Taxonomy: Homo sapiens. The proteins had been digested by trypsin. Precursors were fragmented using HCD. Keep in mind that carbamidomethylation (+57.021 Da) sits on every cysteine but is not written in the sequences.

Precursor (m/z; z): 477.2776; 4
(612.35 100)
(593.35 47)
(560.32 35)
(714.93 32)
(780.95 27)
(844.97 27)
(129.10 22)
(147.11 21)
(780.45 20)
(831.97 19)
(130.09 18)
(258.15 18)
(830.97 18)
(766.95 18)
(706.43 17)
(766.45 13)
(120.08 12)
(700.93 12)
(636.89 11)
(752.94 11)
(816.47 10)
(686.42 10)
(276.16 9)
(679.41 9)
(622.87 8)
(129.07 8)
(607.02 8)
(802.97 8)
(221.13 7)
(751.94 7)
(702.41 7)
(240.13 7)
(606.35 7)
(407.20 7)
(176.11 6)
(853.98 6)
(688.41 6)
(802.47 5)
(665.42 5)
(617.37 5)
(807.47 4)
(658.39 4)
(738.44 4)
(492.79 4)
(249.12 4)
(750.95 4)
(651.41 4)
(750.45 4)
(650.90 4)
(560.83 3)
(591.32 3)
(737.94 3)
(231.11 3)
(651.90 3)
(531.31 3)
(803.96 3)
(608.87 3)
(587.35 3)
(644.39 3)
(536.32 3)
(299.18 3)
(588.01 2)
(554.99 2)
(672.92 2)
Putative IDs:
1) AGVSRAMLLRLFLAMEK (prob. 0.99)
Mods: none
Chemical formula: C85H148N24O21S2
Monoisotopic mass: 1905.0692 Da
Precursor mass error: +6.3 ppm
Matched intensity: 52%
Cleavages seen: 11 of 16
Taxon: Homo sapiens
Precursor neutral mass: 1905.081 Da
Stretches of unproven order: R5-M7, L9-F12
Ion assignments:
imm(F): 120.08
b2: 129.07
y1-18: 129.10
y1-17: 130.09
y1: 147.11
y2-18: 258.15
y2: 276.16
y3: 407.20
y13^3: 531.31
y14^3: 560.32
y9^2: 560.83
y5: 591.32
y15^3: 593.35
y16^3: 612.35
y10^2: 617.37
b12^2: 658.39
b13^2: 714.93
b14^2: 750.45
b14^2 M+1: 750.95
y14-18^2: 830.97